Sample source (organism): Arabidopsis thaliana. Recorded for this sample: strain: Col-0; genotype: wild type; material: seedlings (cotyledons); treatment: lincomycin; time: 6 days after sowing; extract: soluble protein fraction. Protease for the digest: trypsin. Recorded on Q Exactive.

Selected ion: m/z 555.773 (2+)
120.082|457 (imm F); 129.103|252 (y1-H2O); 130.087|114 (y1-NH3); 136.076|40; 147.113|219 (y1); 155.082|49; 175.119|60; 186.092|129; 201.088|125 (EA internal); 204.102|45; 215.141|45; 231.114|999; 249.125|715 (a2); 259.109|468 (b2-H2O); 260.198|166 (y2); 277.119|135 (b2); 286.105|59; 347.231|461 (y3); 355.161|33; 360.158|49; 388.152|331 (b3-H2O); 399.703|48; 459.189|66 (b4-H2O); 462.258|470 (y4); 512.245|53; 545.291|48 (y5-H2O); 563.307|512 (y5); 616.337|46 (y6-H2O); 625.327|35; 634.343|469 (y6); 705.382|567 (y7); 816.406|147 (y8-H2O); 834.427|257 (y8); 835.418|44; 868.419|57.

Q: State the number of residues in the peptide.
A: Number of residues: 10.

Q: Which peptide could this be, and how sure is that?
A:
1) EFEAATN[Deamidated]SLK | 0.99

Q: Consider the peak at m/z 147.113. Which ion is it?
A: That peak, m/z 147.113, is y1: the last residue (K), charge 1+.